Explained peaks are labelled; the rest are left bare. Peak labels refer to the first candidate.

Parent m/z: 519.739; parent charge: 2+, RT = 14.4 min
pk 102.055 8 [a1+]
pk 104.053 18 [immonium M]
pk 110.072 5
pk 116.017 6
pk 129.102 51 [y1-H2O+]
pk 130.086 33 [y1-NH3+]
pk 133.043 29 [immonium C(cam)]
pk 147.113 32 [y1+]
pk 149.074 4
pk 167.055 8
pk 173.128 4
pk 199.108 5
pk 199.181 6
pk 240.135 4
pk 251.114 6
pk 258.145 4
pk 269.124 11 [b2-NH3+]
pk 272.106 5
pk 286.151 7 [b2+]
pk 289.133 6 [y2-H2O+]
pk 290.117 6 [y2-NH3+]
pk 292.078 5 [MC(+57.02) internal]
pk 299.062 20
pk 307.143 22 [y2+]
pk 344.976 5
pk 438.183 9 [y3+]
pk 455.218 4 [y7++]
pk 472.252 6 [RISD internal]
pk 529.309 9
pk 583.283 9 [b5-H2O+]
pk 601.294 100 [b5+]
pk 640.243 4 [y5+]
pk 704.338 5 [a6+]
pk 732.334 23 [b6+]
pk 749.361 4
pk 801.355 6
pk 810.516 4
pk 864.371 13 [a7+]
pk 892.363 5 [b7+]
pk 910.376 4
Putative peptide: ERISDMC(+57.02)K
Match confidence: almost certain
Alternative assignments: none found
PTMs: carbamidomethylation on C7 | Elemental formula: C40H71N13O15S2 | Calculated mass: 1037.4634 Da | Explained intensity: 79% | Backbone bonds with an ion: 6 of 7 | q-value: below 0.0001 | Taxon: Mus musculus | Residues whose order the peaks leave open: S4-D5

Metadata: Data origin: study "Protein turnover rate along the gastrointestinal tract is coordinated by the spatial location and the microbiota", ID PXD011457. Species of origin: Mus musculus. Sample conditions: fraction: SAX fraction pH 11. Digestion: trypsin. Precursor fragmentation: HCD.